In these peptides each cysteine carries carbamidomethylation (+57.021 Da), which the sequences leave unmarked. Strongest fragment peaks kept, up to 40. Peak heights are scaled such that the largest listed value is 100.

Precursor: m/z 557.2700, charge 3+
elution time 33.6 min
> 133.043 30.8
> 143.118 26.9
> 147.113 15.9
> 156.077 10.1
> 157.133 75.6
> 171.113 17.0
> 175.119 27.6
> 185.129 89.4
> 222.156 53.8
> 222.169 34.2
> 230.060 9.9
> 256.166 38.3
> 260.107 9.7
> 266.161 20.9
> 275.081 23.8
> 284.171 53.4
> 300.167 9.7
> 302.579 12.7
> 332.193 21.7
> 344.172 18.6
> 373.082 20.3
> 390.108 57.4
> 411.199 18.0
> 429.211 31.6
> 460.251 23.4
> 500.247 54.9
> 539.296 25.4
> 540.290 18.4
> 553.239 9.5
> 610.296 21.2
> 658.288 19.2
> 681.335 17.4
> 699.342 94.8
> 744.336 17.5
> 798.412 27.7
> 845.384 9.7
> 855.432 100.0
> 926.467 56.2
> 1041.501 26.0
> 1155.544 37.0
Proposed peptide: IAAVCNDAGVAQSEHK (99%)
PTMs: only the fixed ones
Elemental formula: C68H112N22O25S
Calculated mass: 1668.7890 Da
Mass error: -0.5 ppm
Intensity explained: 72%
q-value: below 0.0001
Protein match: P-type Ca(2+) transporter (KK1_010053, A0A151TUX7)
Protein positions: 443-458
Protein's organism: Cajanus cajan
Measured neutral mass: 1668.788 Da
Residues the ladder does not order: I1-A2, A11-Q12, S13-E14
Ions assigned:
ion	m/z
y1+	147.113
y2+	284.171
y4+	500.247
y6+	699.342
y7+	798.412
y8+	855.432
y9+	926.467
y10+	1041.501
y11+	1155.544
y12++	658.288
b2+	185.129
b3+	256.166
b7+	744.336
y2-H2O+	266.161
y5-H2O+	610.296
y6-H2O+	681.335
a2+	157.133
internal AV-CO	143.118
internal AV	171.113
internal VC	260.107
internal CN	275.081
internal CND	390.108
immonium C(cam)	133.043

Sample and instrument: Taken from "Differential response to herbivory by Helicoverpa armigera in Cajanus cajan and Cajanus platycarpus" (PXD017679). Organism(s): Cajanus cajan. The digesting enzyme was trypsin. The data come from Q Exactive HF.